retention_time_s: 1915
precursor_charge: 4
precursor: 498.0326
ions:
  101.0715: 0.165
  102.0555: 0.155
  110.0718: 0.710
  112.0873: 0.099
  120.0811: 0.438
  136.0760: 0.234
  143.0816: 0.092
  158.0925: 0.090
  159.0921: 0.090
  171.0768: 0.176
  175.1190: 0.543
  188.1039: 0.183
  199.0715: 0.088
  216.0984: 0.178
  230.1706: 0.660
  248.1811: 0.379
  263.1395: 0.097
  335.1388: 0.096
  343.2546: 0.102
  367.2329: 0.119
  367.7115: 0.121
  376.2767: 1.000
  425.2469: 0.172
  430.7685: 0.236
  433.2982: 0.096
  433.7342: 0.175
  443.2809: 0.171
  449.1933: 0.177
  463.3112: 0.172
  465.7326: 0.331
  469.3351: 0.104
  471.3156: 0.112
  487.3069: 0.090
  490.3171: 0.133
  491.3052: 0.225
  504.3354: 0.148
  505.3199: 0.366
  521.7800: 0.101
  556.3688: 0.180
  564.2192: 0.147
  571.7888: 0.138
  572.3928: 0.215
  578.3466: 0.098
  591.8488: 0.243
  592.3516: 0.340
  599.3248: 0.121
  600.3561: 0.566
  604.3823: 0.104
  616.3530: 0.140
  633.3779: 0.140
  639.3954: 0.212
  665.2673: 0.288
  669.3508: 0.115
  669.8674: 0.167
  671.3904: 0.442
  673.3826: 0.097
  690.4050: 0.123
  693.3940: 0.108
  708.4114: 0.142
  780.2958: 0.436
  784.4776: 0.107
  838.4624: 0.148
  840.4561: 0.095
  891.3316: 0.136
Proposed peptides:
- [+229.1629]-IQEALTQQSQEQK[+229.1629], 0.99
Mods: a TMT 6/10/11-plex tag on the N-terminus and a TMT 6/10/11-plex tag on K13
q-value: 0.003
Order not shown by the fragments: T6-Q10
Labelled peaks:
imm(Q) 101.0715
imm(E) 102.0555
intact tag 230.1706
b1 343.2546
y1 376.2767
b2 471.3156
y2-NH3 487.3069
y2 504.3354
b3 600.3561
y3-NH3 616.3530
y3 633.3779
b4 671.3904
b5 784.4776

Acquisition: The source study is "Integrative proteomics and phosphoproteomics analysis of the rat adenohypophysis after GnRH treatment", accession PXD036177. Sample from Rattus norvegicus. Proteins were proteolysed with trypsin. Fragmentation was carried out by HCD, with Q Exactive HF as the instrument.